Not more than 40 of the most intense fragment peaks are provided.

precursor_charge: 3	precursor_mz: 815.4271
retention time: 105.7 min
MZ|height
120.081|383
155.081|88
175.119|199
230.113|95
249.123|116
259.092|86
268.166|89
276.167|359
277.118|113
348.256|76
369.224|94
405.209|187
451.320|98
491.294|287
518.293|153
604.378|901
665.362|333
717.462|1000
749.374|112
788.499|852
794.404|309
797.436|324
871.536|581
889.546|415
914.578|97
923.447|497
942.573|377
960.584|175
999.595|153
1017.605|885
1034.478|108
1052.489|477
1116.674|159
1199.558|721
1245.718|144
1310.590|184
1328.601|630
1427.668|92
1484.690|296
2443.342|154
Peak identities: y(1) +R = 175.119, y(2) +T = 276.167, y(3) +E = 405.209, y(4) +L = 518.293, y(5) +F = 665.362, y(6) +E = 794.404, y(7) +E = 923.447, y(8) +E = 1052.489, y(9) +F = 1199.558, y(10) +E = 1328.601, y(11) +V = 1427.668, y(12) +G = 1484.690, b(1) +(tmtpro)-W = 491.294, b(2) +L = 604.378, b(3) +L = 717.462, b(4) +A = 788.499, b(5) +T = 889.546, b(6) +A = 960.584, b(7) +G = 1017.605, b(8) +V = 1116.674, b(9) +E = 1245.718, y(8)-H2O = 1034.478, y(10)-H2O = 1310.590, b(5)-H2O = 871.536, b(6)-H2O = 942.573, b(7)-H2O = 999.595, int. TAG = 230.113, int. EF-CO = 249.123, int. EE = 259.092, int. EF = 277.118, Imm-F = 120.081
Candidates, best first: {"(tmtpro)-WLLATAGVEFEEEFLETR": "firm"}
Modified residues: a TMTpro tag on the N-terminus; Molecular formula: C107[13C]7H171N23[15N]2O34; Theoretical neutral mass: 2443.2596 Da; Matched intensity: 91%; Residues the ladder does not order: none

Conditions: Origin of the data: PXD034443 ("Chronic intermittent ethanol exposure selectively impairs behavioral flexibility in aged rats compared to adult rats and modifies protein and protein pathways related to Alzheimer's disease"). Taxonomy: Rattus norvegicus. Sample details: material: hippocampus; time: aged (70 weeks old at start); tmt mix: ethanol gavage and water gavage rats; fraction: 17. Proteins were proteolysed with trypsin. Analysis was carried out on Q Exactive HF.